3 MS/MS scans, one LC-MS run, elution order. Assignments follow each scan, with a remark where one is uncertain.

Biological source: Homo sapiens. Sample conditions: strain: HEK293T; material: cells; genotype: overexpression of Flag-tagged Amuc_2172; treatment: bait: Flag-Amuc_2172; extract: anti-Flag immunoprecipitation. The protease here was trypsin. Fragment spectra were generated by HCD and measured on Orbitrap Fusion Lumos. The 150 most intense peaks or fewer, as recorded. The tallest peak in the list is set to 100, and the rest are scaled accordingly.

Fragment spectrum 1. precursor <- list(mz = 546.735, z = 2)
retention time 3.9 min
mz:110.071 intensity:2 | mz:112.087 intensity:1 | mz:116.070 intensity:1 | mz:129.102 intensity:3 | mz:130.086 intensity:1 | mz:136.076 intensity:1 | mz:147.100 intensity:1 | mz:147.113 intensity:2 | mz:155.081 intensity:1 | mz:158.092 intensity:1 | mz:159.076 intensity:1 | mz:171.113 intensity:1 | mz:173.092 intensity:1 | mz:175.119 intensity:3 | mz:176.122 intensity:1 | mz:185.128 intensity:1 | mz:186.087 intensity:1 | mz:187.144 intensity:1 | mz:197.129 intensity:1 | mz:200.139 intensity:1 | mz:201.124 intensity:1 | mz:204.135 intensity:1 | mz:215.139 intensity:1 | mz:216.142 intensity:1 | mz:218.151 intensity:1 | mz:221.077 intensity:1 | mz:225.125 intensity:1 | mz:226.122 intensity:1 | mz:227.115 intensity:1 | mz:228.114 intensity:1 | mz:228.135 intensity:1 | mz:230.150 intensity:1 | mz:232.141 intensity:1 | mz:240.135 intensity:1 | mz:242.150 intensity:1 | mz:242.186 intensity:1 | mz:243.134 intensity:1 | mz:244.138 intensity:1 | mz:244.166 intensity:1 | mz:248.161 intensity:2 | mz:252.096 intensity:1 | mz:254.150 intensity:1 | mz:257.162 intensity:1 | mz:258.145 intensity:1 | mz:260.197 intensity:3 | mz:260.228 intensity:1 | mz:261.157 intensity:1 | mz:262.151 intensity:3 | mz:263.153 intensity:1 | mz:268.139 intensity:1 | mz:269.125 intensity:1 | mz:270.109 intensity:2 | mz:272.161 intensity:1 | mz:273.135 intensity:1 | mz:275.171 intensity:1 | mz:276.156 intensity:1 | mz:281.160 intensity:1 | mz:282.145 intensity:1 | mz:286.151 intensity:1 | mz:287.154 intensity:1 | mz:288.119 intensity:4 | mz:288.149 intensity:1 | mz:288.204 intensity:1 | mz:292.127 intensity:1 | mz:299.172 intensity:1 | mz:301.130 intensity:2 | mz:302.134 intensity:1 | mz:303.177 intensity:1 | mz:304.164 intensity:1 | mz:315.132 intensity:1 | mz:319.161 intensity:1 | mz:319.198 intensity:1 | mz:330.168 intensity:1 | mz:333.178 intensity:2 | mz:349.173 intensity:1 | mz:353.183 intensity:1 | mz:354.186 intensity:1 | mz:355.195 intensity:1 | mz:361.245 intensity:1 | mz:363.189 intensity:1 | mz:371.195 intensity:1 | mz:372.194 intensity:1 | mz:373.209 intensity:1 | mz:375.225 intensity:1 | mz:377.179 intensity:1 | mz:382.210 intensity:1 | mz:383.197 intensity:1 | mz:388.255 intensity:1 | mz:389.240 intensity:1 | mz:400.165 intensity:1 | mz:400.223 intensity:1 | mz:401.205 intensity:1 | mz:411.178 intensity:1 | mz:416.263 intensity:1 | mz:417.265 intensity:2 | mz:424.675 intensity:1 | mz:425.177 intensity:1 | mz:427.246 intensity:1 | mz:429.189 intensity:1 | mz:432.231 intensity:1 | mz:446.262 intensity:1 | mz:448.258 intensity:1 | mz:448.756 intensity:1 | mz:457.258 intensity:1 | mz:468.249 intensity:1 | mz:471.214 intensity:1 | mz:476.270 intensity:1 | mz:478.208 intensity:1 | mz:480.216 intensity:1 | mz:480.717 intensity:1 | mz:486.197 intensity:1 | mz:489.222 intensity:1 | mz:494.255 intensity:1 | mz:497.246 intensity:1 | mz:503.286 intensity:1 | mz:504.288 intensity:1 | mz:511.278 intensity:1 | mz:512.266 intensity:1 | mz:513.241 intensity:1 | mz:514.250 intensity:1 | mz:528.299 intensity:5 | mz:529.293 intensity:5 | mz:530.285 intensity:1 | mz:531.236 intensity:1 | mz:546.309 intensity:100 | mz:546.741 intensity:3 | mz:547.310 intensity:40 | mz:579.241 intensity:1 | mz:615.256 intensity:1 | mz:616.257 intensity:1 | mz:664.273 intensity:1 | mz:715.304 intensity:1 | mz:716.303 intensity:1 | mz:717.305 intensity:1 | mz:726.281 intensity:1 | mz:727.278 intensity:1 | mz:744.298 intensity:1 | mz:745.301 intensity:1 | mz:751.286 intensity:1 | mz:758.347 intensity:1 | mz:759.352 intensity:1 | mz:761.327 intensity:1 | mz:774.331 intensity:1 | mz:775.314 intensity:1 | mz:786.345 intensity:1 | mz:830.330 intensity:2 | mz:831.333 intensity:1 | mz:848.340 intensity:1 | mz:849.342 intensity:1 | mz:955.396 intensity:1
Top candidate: HYQGEEKSD [90%]
Chemical formula: C45H65N13O19; Monoisotopic mass: 1091.4520 Da; Bonds covered: 7 of 8; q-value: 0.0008
Labelled peaks: immonium H at 110.071 | b2 at 301.130 | a2 at 273.135 | b6 at 744.298 | b3-H2O at 411.178 | b5 at 615.256 | y2 at 221.077 | y8 at 955.396 | y3 at 349.173 | b8(2+) at 480.216 | a6 at 716.303 | y7-NH3 at 775.314 | b6 iso1 at 745.301 | y7-H2O at 774.331 | b3 at 429.189 | y6 at 664.273 | immonium Y at 136.076 | b8(2+) iso1 at 480.717 | b6-H2O at 726.281 | b2 iso1 at 302.134 | a6 iso1 at 717.305 | b5 iso1 at 616.257 | b6-H2O iso1 at 727.278 | b8-H2O(2+) at 471.214

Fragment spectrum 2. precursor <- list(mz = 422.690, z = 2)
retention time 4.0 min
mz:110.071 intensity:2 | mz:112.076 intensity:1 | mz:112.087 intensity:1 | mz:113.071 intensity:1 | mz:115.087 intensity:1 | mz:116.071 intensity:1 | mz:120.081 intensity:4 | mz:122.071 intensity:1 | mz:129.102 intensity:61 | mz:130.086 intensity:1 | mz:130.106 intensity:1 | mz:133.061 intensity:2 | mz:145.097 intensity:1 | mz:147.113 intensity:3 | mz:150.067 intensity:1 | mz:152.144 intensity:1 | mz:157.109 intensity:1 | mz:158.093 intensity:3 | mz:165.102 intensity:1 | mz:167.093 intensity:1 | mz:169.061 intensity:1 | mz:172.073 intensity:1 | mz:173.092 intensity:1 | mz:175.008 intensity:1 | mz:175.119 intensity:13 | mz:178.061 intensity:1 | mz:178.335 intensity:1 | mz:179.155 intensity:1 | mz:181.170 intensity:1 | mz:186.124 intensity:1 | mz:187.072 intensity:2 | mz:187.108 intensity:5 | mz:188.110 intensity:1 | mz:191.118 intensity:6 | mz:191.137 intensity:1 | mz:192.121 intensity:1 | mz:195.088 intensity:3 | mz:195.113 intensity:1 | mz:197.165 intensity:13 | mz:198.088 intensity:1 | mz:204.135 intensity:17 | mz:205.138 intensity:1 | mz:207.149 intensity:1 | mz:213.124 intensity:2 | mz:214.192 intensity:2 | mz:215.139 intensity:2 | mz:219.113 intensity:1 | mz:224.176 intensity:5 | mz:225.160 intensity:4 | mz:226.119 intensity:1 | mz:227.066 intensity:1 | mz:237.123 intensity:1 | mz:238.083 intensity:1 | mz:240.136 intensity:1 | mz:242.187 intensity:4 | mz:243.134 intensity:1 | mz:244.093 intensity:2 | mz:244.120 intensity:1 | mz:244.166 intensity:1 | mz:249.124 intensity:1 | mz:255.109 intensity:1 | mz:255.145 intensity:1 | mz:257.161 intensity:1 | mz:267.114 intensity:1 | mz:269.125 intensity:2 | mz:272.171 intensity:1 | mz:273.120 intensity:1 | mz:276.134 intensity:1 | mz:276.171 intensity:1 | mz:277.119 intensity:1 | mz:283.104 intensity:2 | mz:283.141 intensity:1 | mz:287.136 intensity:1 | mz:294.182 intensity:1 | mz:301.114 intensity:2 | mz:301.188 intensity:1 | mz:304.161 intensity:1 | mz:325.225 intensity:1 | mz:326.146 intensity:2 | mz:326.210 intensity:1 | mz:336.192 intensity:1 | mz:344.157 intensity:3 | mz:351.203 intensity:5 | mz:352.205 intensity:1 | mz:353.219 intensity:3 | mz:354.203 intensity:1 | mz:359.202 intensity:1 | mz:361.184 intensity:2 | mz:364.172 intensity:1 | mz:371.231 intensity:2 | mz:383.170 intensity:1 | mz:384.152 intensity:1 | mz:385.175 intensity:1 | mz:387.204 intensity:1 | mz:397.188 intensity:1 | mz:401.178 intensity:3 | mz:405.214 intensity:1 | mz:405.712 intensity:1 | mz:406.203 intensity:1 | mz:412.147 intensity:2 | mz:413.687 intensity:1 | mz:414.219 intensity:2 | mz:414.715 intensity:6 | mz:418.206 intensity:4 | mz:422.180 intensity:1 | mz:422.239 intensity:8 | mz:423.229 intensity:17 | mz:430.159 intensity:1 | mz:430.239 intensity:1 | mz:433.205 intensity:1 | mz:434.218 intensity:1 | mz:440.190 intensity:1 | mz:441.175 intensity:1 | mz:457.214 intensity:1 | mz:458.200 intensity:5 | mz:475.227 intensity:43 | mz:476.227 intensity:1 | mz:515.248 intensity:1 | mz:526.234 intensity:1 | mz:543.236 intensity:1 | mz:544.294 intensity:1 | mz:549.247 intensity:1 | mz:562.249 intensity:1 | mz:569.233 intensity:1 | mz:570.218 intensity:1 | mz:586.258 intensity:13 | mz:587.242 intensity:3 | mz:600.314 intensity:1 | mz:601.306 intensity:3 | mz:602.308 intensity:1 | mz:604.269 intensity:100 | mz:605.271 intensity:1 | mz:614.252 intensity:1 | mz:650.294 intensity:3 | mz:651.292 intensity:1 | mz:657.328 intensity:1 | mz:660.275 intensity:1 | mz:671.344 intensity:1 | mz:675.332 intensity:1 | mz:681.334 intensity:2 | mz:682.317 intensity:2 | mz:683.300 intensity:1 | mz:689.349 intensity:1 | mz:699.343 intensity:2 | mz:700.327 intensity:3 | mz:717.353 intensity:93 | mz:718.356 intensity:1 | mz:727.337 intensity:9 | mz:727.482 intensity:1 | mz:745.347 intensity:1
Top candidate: GHTDC[+57.0215]VR [80%]; or something unlisted [20%]
Labelled peaks: y1 at 175.119 | y5 at 650.294 | y1-NH3 at 158.093 | b2 at 195.088 | immonium H at 110.071 | a2 at 167.093 | y3 at 434.218 | immonium R-NH3 at 112.087 | y4 at 549.247 | y5 iso1 at 651.292 | y1-H2O at 157.109 | y6-H2O(2+) at 385.175 | y2-NH3 at 257.161 | precursor-H2O(2+) at 413.687
Apparently also in the isolation window: DQGNASPR/2 at m/z 422.70, with b2 at 244.093 | y2 at 272.171 | b3 at 301.114 | y3 at 359.202 | y4 at 430.239 | y6 at 601.306

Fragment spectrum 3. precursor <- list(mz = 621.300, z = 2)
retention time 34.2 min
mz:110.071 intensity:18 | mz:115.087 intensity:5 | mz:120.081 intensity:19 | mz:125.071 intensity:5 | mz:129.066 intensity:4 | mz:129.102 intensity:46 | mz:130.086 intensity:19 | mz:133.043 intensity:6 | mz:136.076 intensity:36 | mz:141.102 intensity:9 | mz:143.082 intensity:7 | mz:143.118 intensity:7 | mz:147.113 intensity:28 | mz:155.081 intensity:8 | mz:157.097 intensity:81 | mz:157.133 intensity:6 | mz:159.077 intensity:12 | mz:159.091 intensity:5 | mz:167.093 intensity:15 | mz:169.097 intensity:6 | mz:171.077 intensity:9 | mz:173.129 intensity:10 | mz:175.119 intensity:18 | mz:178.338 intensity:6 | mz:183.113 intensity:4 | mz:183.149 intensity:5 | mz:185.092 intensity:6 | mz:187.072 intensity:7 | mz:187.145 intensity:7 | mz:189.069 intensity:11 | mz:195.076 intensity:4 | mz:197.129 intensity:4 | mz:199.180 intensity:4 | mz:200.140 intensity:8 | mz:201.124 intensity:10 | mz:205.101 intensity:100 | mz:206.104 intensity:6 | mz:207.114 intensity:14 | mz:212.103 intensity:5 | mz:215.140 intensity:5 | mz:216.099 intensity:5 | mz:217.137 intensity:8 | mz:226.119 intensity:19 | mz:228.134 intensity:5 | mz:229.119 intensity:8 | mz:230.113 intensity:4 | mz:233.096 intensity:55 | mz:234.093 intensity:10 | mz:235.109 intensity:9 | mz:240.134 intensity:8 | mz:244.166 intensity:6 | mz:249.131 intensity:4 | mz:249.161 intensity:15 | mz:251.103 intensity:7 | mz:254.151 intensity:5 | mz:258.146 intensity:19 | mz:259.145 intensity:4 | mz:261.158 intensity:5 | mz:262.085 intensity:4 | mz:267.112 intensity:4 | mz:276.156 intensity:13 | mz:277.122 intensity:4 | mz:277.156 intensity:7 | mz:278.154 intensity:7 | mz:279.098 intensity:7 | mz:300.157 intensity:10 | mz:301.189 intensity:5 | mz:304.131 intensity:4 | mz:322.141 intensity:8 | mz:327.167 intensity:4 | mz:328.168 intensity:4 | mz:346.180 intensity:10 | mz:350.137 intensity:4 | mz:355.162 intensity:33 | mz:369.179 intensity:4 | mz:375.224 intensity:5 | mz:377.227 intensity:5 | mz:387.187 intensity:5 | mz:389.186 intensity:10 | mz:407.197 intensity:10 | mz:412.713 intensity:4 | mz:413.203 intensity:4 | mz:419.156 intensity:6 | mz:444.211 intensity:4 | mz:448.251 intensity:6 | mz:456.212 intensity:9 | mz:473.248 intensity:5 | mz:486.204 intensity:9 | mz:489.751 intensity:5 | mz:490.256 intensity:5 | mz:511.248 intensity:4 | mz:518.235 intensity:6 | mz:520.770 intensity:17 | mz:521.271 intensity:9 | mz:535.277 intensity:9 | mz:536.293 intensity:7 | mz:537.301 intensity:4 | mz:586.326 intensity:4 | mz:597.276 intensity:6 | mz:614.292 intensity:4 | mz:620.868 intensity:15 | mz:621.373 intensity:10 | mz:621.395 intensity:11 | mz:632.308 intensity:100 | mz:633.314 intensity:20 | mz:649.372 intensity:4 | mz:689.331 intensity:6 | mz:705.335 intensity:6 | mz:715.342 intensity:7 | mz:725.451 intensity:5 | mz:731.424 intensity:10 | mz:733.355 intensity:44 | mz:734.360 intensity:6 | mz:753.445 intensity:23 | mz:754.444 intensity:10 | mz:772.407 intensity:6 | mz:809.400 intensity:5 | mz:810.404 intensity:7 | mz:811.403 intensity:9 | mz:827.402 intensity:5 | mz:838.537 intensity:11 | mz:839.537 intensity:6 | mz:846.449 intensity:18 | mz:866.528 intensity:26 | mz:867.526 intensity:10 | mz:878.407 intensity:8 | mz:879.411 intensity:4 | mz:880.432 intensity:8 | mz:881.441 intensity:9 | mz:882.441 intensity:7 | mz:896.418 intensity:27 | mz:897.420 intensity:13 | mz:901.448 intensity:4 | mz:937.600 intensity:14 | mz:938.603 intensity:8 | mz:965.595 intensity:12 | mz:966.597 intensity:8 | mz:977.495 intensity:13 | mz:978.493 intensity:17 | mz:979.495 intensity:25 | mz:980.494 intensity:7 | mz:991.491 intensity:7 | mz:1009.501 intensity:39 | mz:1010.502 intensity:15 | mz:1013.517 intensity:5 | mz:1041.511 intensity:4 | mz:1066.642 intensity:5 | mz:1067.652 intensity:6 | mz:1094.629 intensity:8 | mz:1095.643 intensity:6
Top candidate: TMLYTPQEMK [99%]
Chemical formula: C54H88N12O17S2; Monoisotopic mass: 1240.5832 Da; Bonds covered: 7 of 9; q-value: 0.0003
Labelled peaks: y5 at 632.308 | a2 at 205.101 | b2 at 233.096 | y1-H2O at 129.102 | y6 at 733.355 | y8 at 1009.501 | immonium Y at 136.076 | PQE internal at 355.162 | y1 at 147.113 | y7 at 896.418 | y5 iso1 at 633.314 | y1-NH3 at 130.086 | y8 iso1 at 1010.502 | y7 iso1 at 897.420 | y3-H2O at 389.186 | y3 at 407.197 | b3 at 346.180 | PQEM internal at 486.204 | TPQE internal at 456.212 | y7-H2O at 878.407 | y6-H2O at 715.342 | y8-H2O at 991.491 | y2 at 278.154 | a2 iso1 at 206.104 | b6-H2O at 689.331 | y6 iso1 at 734.360 | TPQ internal at 327.167 | y5-H2O at 614.292 | y7-H2O iso1 at 879.411